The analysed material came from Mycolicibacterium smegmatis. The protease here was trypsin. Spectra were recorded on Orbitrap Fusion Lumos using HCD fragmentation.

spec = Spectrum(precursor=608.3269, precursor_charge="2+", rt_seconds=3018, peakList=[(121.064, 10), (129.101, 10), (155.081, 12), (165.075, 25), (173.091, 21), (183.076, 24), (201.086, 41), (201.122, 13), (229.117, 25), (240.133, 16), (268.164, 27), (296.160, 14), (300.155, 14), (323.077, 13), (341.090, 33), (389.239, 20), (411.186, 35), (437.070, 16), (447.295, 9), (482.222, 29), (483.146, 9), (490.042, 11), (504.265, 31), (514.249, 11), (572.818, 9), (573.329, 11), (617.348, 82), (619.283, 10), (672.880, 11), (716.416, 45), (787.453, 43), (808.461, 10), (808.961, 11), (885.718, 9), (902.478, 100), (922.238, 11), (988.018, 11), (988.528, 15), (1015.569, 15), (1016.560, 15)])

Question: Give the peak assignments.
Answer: [(389.24, "y3 +LEK"), (504.27, "y4 +D"), (617.35, "y5 +L"), (716.42, "y6 +V"), (787.45, "y7 +A"), (902.48, "y8 +D"), (1015.57, "y9 +I"), (201.09, "b2 +EA"), (129.10, "y1-H2O"), (183.08, "b2-H2O"), (296.16, "b3-H2O"), (411.19, "b4-H2O"), (482.22, "b5-H2O"), (173.09, "a2"), (201.12, "int. ID-CO"), (229.12, "int. ID"), (300.16, "int. AID")]

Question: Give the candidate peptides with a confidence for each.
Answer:
- EAIDAVLDLEK (very strong)

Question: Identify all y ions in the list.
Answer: y3, y4, y5, y6, y7, y8 and y9.

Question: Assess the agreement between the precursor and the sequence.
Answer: Calculation gives m/z 608.3270, hence an error of -0.2 ppm.

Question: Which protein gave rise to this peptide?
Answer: Succinate dehydrogenase flavoprotein subunit (sdhA, I7FYK4), residues 89 to 99.